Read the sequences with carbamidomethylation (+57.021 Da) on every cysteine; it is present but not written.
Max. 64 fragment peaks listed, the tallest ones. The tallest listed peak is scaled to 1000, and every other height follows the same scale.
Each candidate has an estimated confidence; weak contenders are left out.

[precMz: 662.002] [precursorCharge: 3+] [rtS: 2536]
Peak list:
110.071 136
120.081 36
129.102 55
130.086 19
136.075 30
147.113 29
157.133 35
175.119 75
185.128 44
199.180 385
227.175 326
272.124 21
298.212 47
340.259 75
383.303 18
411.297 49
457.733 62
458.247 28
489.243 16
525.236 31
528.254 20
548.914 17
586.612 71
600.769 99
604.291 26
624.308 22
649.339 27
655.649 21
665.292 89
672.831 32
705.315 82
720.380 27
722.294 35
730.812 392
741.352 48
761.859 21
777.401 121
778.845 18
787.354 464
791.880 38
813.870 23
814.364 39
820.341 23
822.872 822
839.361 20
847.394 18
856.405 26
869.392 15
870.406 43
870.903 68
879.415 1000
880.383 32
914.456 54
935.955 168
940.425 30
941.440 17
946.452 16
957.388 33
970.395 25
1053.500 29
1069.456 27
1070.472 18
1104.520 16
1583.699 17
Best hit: LLLAIMESRHDSENAER
Estimated probability: 0.50
Other contenders: LLLALMESRHDSENAER 0.50
Fragment ions, taking the likeliest candidate:
* 879.42 = y15++
* 822.87 = y14++
* 787.35 = y13++
* 730.81 = y12++
* 199.18 = a2
* 227.18 = b2
* 935.96 = y16++
* 110.07 = H immonium
* 600.77 = y10++
* 665.29 = y11++
* 705.32 = y6
* 175.12 = y1
* 340.26 = b3
* 586.61 = y15+++
* 870.90 = y15-NH3++
* 411.30 = b4
* 298.21 = LLA internal
* 185.13 = LA internal
* 870.41 = y15-H2O++
* 814.36 = y14-NH3++
* 157.13 = LA-CO internal
* 722.29 = y12-NH3++
* 813.87 = y14-H2O++
* 820.34 = y7
* 624.31 = y16+++
* 778.85 = y13-NH3++
* 383.30 = a4
* 548.91 = y14+++
* 489.24 = y4

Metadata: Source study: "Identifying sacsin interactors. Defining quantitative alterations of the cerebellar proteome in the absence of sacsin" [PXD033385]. Species listed for the study: Homo sapiens and Mus musculus. Protein cleavage by trypsin. Fragmented by HCD.